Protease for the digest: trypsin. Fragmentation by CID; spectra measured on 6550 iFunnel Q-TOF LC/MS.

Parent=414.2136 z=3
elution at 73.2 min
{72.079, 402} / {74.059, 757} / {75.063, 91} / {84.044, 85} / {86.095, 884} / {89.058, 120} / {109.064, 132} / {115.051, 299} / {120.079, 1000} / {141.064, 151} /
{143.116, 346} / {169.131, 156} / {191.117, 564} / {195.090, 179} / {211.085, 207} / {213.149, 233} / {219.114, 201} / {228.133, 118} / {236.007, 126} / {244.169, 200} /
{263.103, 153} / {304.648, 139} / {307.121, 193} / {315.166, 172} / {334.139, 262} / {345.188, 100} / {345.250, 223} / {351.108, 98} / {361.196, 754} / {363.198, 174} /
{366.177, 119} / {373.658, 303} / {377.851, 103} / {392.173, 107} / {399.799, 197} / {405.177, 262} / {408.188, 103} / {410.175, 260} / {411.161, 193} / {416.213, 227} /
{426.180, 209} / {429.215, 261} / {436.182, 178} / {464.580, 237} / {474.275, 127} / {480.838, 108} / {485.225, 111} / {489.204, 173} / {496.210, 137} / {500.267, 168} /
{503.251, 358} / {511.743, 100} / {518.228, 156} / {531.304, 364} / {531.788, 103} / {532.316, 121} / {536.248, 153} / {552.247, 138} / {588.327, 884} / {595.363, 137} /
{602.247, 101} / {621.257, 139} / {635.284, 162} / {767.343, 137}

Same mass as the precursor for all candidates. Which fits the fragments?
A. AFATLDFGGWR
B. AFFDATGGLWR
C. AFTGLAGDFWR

The answer is B. b and y ions that find a matching peak: 2 for A, 9 for B and 2 for C.

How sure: fairly high, 90%
Matched peaks:
361.196 y2+ +WR
474.275 y3+ +L
531.304 y4+ +G
588.327 y5+ +G
345.188 y6++ +T
219.114 b2+ +AF
366.177 b3+ +F
552.247 b5+ +DA
767.343 b8+ +TGG
429.215 y8-H2O++
503.251 y9-NH3++
635.284 b6-H2O+
191.117 a2+
228.133 internal GGL
334.139 internal FDA
74.059 immonium T
86.095 immonium L/I
120.079 immonium F
75.063 immonium T iso1